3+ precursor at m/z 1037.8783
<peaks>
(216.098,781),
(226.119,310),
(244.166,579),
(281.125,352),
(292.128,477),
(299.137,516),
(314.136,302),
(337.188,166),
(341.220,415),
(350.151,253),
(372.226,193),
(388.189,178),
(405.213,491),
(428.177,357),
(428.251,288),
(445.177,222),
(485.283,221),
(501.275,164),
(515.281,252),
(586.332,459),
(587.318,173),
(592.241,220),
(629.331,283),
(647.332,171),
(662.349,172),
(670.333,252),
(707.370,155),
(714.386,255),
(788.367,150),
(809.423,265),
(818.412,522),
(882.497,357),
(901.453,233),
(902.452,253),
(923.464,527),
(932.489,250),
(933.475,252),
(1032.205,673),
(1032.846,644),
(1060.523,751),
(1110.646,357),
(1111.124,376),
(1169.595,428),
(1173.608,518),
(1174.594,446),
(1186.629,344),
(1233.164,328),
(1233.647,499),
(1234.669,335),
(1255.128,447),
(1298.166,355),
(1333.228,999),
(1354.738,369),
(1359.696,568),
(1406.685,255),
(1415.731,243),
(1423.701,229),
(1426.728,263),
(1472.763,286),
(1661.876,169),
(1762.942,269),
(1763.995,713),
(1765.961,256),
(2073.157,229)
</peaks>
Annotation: 244.17 y2, 292.13 b2, 388.19 b3-NH3, 405.21 b3, 428.25 y4, 501.28 b4-NH3, 515.28 y5, 629.33 b5-H2O, 647.33 b5, 662.35 y6, 809.42 y7, 923.46 y8, 1032.21 parent-NH3^3, 1060.52 y9, 1173.61 y10, 1233.16 y22^2, 1359.70 y12, 1472.76 y13
Match: QYILEKESALFSTELSVLHNFFSPSPK
Posterior probability: 90%
Modified residues: none
Chemical formula: C145H219N33O43
Calculated mass: 3110.5965 Da
Precursor mass error: +5.3 ppm
Share of listed intensity explained: 31%
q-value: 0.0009
Taxon: Mus musculus
Neutral mass: 3110.613 Da
Residues the ladder does not order: Q1-Y2, L4-E5, K6-E14, S16-V17, P24-S25, P26-K27

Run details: Material from Mus musculus was analysed. The sample: material: nuclear extract; extract: GFP-trap immunoprecipitate. Peptides were generated by digestion with trypsin. Which instrument and fragmentation? Q Exactive HF-X and HCD.